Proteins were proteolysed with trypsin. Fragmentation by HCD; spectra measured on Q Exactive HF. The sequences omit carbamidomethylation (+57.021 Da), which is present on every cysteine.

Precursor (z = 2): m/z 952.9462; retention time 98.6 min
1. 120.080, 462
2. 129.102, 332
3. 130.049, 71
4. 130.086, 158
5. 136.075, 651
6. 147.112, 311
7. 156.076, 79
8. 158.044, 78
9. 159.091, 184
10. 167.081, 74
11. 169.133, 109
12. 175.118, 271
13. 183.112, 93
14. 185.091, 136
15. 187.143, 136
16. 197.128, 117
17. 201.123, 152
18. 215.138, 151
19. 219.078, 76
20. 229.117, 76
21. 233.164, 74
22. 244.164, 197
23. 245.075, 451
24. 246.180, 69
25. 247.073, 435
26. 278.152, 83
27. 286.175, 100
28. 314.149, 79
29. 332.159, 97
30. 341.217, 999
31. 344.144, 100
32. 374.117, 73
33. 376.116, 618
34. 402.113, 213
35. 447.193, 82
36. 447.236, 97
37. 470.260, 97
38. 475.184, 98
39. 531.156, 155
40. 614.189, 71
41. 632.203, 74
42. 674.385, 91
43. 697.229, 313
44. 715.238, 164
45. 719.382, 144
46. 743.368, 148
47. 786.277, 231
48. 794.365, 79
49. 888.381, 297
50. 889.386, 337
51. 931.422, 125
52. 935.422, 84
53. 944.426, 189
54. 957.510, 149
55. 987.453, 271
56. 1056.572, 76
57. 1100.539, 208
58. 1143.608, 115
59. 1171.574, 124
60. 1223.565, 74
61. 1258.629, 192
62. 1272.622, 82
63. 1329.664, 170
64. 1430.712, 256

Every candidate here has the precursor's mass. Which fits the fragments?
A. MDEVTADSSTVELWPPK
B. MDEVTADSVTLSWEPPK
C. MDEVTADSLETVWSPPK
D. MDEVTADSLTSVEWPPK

It is B, MDEVTADSVTLSWEPPK. The number of matched b and y ions is 11 for A, 14 for B, 11 for C and 11 for D.

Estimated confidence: high
Annotation: 147.112 is y1, 244.164 is y2, 341.217 is y3, 470.260 is y4, 743.368 is y6, 957.510 is y8, 1056.572 is y9, 1143.608 is y10, 1258.629 is y11, 1329.664 is y12, 1430.712 is y13, 247.073 is b2, 376.116 is b3, 475.184 is b4, 129.102 is y1-18, 130.086 is y1-17, 219.078 is a2, 944.426 is p-17^2, 344.144 is internal DEV, 159.091 is Imm-W